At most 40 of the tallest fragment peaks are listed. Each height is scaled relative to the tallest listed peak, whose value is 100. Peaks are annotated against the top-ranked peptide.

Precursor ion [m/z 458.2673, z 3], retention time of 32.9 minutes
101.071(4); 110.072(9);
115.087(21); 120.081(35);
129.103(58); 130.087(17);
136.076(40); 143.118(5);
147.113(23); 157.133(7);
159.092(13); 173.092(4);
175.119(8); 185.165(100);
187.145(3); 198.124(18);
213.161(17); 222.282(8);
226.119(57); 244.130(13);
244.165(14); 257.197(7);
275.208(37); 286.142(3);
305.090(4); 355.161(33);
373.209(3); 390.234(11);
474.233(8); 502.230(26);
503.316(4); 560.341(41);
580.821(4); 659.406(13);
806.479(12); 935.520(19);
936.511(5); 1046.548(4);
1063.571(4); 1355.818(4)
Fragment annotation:
y(1)	147.113
y(2)	275.208
y(3)	390.234
y(4)	503.316
y(5)	560.341
y(6)	659.406
y(7)	806.479
y(8)	935.520
y(9)	1063.571
y(10)^2+	580.821
b(2)	213.161
y(1)-18	129.103
y(1)-17	130.087
y(2)-18	257.197
y(3)-17	373.209
y(9)-17	1046.548
a(2)	185.165
int. PQ-28	198.124
int. PQ	226.119
int. DK	244.130
int. GLD	286.142
int. PQE	355.161
int. PQEF	502.230
Q immonium	101.071
F immonium	120.081
Candidate: VLPQEFVGLDKK
Probability correct: 99%
Modifications: none; Formula: C64H105N15O18; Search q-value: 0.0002; Observed mass: 1371.780 Da; Residues the ladder does not order: V1-L2

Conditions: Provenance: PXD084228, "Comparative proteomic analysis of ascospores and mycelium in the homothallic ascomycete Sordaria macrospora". organism=Sordaria macrospora. Conditions of this sample: genotype: wild type; medium: SWG medium. Protease for the digest: trypsin. The mass spectrometer used was Q Exactive HF, with HCD as the fragmentation method.